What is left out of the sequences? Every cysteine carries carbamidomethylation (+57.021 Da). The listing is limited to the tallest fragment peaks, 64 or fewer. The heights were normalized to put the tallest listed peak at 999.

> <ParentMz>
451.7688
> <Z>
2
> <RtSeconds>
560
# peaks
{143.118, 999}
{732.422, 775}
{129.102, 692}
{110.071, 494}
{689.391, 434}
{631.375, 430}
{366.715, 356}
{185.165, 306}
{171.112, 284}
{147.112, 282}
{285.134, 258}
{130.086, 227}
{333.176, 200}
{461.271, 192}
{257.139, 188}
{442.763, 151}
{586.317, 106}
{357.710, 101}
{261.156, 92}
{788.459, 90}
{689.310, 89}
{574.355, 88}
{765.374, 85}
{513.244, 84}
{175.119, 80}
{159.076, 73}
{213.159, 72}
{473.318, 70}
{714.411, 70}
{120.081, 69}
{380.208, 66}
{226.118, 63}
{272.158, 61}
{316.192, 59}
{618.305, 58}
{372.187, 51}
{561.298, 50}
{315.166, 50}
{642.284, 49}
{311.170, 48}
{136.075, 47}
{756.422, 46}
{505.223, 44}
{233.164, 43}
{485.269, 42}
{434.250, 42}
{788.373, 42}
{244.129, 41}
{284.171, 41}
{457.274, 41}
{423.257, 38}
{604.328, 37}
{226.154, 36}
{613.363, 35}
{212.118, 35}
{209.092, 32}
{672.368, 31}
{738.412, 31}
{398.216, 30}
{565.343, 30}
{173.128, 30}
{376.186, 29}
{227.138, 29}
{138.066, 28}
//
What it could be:
  GLTGIKGEK, 0.99
Chemical formula: C39H71N11O13
Error: -0.3 ppm
Backbone bonds with an ion: 7 of 8
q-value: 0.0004
From protein: Collagen alpha-1(XIV) chain (COL14A1, Q05707)
Measured neutral mass: 901.523 Da
Residues the ladder does not order: G7-E8
Assigned peaks:
y1: 147.112
y3: 333.176
y4: 461.271
y5: 574.355
y6: 631.375
y6++: 316.192
y7: 732.422
y7++: 366.715
y8++: 423.257
b2: 171.112
b3: 272.158
b8: 756.422
y1-H2O: 129.102
y1-NH3: 130.086
y3-H2O: 315.166
y6-H2O: 613.363
y7-H2O: 714.411
y7-H2O++: 357.710
b4-H2O: 311.170
b8-H2O: 738.412
a2: 143.118
precursor-H2O++: 442.763
internal-TG: 159.076

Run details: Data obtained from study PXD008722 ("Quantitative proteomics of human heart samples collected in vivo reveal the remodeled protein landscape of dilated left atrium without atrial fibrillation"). The analysed material came from Homo sapiens. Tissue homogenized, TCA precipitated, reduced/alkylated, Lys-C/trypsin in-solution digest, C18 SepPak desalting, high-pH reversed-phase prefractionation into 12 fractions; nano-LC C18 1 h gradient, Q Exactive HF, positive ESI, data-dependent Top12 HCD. Experimental condition: material: right atrium biopsy; clinical group: mitral valve regurgitation; fraction: 11. Enzyme: trypsin. The fragmentation method was HCD.